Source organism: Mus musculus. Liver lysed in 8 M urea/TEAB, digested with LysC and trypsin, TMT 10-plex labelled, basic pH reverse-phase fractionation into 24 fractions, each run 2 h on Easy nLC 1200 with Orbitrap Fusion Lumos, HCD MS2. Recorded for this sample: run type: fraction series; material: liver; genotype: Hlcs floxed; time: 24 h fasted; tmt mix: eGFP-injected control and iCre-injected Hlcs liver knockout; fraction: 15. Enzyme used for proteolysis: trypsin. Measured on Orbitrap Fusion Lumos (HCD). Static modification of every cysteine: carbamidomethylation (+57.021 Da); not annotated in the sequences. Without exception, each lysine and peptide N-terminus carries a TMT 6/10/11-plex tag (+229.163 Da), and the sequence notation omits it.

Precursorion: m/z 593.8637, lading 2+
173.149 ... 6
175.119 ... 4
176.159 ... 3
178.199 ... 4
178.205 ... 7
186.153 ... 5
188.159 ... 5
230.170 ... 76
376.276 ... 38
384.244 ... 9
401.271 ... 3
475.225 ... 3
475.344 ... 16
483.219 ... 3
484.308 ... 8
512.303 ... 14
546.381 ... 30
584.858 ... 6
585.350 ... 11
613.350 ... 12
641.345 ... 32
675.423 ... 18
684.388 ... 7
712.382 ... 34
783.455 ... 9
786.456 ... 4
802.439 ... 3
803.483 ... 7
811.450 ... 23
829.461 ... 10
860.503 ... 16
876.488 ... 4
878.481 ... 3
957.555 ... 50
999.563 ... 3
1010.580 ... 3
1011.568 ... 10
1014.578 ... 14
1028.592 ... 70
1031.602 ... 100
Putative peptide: PGQEAVK
Certainty: 0.99
Mods: only the fixed ones | Chemical formula: C47[13C]8H93N11[15N]2O15 | Monoisotopic mass: 1185.7123 Da | Error: +0.4 ppm | Matched intensity: 54% | Source protein: Thioredoxin domain-containing protein 5 (Txndc5, Q91W90) | Organism: Mus musculus | Neutral mass: 1185.713 Da | Order taken from the database: none
Peak identities: 376.276 y_1 +K, 475.344 y_2 +V, 546.381 y_3 +A, 675.423 y_4 +E, 803.483 y_5 +Q, 860.503 y_6 +G, 384.244 b_2 +PG, 512.303 b_3 +Q, 641.345 b_4 +E, 712.382 b_5 +A, 811.450 b_6 +V, 786.456 y_5-NH3, 484.308 a_3, 613.350 a_4, 684.388 a_5, 783.455 a_6, 584.858 p-H2O++, 585.350 p-NH3++, 230.170 whole tag